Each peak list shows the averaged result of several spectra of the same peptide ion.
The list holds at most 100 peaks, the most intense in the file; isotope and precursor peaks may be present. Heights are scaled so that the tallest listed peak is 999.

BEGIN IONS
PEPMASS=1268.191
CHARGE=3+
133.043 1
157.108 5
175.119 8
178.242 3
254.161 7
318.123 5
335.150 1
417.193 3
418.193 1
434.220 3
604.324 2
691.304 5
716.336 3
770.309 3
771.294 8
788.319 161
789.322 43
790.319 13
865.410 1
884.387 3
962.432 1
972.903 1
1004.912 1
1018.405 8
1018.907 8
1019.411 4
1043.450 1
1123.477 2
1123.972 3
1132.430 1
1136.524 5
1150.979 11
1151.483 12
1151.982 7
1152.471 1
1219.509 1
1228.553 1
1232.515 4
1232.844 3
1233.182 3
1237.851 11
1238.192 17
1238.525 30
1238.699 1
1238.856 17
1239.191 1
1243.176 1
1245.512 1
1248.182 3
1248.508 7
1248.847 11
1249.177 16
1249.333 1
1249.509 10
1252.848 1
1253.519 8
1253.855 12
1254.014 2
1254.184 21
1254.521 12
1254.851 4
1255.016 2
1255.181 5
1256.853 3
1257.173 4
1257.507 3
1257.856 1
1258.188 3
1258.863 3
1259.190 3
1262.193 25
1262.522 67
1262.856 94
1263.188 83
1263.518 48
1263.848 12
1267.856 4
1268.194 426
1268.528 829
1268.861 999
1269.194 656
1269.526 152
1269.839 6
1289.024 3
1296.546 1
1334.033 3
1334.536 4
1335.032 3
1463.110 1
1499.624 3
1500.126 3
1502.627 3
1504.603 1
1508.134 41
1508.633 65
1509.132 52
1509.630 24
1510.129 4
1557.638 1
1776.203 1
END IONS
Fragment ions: 175.119 y1, 335.150 y2, 434.220 y3, 604.324 y5, 865.410 y7, 1136.524 y10, 1296.546 y11, 1557.638 y13, 884.387 y15++, 962.432 y16++, 1150.979 y19++, 1508.134 y25++, 254.161 b2, 788.319 b6, 1132.430 b9, 1245.512 b10, 1502.627 b12, 1018.405 b16++, 1123.477 b18++, 1334.033 b21++, 157.108 y1-H2O, 318.123 y2-NH3, 417.193 y3-NH3, 1499.624 y25-NH3++, 770.309 b6-H2O, 771.294 b6-NH3, 1262.193 precursor-H2O+++, 1262.522 precursor-NH3+++, 1268.194 precursor+++, 133.043 imm(C(cam)), 418.193 y3-NH3 isotope, 789.322 b6 isotope, 790.319 b6 2nd isotope, 1018.907 b16++ isotope, 1019.411 b16++ 2nd isotope, 1123.972 b18++ isotope, 1151.483 y19++ isotope, 1151.982 y19++ 2nd isotope, 1152.471 y19++ 3rd isotope, 1262.856 precursor-NH3+++ isotope, 1263.188 precursor-NH3+++ 2nd isotope, 1263.518 precursor-NH3+++ 3rd isotope, 1268.528 precursor+++ isotope, 1268.861 precursor+++ 2nd isotope, 1269.194 precursor+++ 3rd isotope, 1334.536 b21++ isotope, 1335.032 b21++ 2nd isotope, 1500.126 y25-NH3++ isotope, 1508.633 y25++ isotope, 1509.132 y25++ 2nd isotope, 1509.630 y25++ 3rd isotope
Ranked matches:
1) RPVC(cam)C(cam)DPC(cam)SLQEGC(cam)C(cam)RPITC(cam)C(cam)PSSC(cam)TAVVC(cam)R	90%
PTMs: carbamidomethylation on C4, carbamidomethylation on C5, carbamidomethylation on C8, carbamidomethylation on C14, carbamidomethylation on C15, carbamidomethylation on C20, carbamidomethylation on C21, carbamidomethylation on C25 and carbamidomethylation on C30 | Calculated mass: 3801.5523 Da | Bonds covered: 15 of 30 | Order not shown by the fragments: R1-P2, V3-D6, P7-S9, Q11-E12, G13-C15, P17-I18, T19-C20, P22-S24, C25-T26, A27-V28

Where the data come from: The sample comes from Homo sapiens. Fragmentation = HCD.